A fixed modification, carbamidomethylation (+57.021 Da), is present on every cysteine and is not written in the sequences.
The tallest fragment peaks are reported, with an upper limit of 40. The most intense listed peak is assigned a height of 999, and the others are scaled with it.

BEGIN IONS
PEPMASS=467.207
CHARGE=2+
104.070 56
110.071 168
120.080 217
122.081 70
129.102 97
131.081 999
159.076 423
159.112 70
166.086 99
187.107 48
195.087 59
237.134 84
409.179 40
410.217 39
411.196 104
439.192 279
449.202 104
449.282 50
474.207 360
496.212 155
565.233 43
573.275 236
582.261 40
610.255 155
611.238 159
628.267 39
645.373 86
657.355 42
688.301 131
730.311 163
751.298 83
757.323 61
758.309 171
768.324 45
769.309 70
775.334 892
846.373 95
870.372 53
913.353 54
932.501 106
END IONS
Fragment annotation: 166.086 is y1 +F | 474.207 is y4 +HGN | 573.275 is y5 +V | 688.301 is y6 +D | 775.334 is y7 +S | 846.373 is y8 +A | 159.076 is b2 +SA | 768.324 is b8 | 757.323 is y7-H2O | 758.309 is y7-NH3 | 751.298 is b8-NH3 | 131.081 is a2 | 195.087 is internal-HG | 237.134 is internal-VH | 409.179 is internal-DVHG | 439.192 is internal-SDVH | 110.071 is immonium H | 120.080 is immonium F
Peptide call: SASDVHGNF (99%)
Modified residues: none
Monoisotopic mass: 932.3988 Da
Share of listed intensity explained: 71%
Backbone bonds with an ion: 6 of 8
Order not fixed by the main ion series: H6-N8

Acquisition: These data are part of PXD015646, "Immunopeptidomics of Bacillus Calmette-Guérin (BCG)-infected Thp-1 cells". Conditions of this sample: organism: Homo sapiens infected with Mycobacterium bovis BCG; strain: THP-1; material: macrophage-like cells (PMA-differentiated); treatment: infection with BCG-GFP; extract: HLA class I-bound peptides (W6/32 immunoprecipitation); fraction: pooled odd HPLC fractions. Note that the peptides were measured with no protease digestion. MS/MS acquired on Orbitrap Fusion Lumos.